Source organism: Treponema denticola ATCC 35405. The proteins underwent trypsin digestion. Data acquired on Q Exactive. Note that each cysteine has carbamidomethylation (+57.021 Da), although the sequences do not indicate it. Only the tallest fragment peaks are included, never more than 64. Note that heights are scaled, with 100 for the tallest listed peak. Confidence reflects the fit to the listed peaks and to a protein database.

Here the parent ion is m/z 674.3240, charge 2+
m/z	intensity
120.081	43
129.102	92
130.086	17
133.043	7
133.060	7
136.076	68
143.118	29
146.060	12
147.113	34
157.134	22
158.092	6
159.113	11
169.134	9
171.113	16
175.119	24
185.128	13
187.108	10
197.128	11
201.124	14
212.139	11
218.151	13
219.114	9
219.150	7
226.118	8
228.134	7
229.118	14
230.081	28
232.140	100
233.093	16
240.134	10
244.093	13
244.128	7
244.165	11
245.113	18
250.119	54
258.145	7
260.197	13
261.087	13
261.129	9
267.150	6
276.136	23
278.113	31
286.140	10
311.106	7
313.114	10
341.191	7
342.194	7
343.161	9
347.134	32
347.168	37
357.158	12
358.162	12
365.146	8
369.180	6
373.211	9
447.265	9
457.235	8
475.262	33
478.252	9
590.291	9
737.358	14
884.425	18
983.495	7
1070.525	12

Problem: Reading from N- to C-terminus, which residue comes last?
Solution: Arginine (R).

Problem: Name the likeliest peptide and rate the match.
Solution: NYSVFFDKN[Deamidated]GR
Posterior probability: 0.90

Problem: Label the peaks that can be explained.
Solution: y1 (175.119) | y2 (232.140) | y3 (347.168) | y4 (475.262) | y5 (590.291) | y6 (737.358) | y6++ (369.180) | y7 (884.425) | y8 (983.495) | y9 (1070.525) | b2 (278.113) | b3 (365.146) | y1-NH3 (158.092) | b2-NH3 (261.087) | b3-H2O (347.134) | a2 (250.119) | int. SV-CO (159.113) | int. SV (187.108) | int. DK (244.128) | imm(F) (120.081) | imm(Y) (136.076)